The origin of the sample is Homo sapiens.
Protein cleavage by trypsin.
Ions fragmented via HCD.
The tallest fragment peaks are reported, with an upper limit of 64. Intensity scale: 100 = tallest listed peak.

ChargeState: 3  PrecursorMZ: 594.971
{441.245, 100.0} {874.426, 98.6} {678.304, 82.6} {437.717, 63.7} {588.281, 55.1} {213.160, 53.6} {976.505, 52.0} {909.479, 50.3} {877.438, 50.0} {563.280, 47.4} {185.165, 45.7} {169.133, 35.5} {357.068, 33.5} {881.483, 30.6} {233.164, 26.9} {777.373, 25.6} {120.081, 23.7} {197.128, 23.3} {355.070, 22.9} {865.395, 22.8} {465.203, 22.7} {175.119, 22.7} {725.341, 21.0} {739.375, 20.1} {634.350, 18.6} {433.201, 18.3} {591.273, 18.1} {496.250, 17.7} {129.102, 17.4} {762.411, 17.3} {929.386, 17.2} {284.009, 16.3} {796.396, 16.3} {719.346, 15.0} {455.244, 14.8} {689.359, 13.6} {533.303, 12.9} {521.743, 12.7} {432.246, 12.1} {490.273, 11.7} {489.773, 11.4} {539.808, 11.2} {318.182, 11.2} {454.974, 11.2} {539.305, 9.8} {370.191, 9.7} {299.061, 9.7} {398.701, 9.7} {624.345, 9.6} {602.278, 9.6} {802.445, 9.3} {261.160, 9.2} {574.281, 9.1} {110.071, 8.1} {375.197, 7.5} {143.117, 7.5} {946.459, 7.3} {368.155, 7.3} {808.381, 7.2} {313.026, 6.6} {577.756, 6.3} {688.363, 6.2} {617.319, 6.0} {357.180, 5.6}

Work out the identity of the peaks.
- y1, 175.12
- y3, 375.20
- y5, 591.27
- y6, 678.30
- y7, 777.37
- y8, 874.43
- y8^2+, 437.72
- b4, 496.25
- b5, 624.35
- b6, 739.38
- b6^2+, 370.19
- b7, 796.40
- b7^2+, 398.70
- b8, 909.48
- b8^2+, 455.24
- a8, 881.48

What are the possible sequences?
[Gln->pyro-Glu]-QRLDKDGIPVSSEAER
How sure: 99%

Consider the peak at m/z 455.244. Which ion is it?
At m/z 455.244 the ion is b8^2+, which denotes the first 8 residues (QRLDKDGI), charge 2+.

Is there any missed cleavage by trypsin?
2; cleavage was missed after R2 and K5.